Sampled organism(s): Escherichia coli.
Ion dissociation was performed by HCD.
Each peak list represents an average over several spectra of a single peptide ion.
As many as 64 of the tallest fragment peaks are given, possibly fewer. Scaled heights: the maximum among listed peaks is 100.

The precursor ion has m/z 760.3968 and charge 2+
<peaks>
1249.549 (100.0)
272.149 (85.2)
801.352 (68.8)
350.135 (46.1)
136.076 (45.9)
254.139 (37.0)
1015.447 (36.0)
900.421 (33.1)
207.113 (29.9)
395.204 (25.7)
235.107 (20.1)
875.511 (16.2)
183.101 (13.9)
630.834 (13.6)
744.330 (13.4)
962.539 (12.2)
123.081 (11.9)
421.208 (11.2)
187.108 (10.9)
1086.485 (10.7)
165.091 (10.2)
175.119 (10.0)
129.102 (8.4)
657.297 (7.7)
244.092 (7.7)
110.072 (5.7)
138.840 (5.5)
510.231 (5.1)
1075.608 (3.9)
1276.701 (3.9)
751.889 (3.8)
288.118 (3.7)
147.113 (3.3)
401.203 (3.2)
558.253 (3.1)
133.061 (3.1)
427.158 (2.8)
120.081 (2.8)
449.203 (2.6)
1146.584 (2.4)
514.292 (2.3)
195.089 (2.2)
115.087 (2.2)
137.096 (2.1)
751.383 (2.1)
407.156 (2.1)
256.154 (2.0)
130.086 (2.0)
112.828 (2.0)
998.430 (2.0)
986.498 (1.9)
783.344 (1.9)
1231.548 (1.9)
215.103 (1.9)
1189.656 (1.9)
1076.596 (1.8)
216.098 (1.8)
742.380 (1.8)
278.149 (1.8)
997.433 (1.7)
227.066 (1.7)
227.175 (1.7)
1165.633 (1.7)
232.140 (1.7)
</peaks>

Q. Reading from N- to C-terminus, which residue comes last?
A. Arginine, R.

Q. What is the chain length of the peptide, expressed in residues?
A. Number of residues: 13.

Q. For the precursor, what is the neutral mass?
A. Applying (m/z − 1.00728) × 2 yields 1518.779 Da.

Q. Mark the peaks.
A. {"immonium Y": 136.076, "y1": 175.119, "a2": 216.098, "b2-NH3": 227.066, "b2": 244.092, "b4-H2O": 427.158, "b5": 558.253, "prec-H2O++": 751.383, "prec-NH3++": 751.889, "y7": 875.511, "y8": 962.539, "b10-H2O": 1086.485, "y10": 1189.656, "y11": 1276.701}

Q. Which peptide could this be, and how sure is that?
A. DQSNLSPAQYLKR 99%

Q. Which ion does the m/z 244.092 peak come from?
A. The peak at m/z 244.092 comes from b2, that is, the first 2 residues (DQ), charge 1+.

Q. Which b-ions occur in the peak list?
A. b2 and b5.

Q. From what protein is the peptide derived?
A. Uncharacterized protein YdiH (ydiH, P64476), residues 18 to 30.

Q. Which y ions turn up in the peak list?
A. y1, y7, y8, y10 and y11.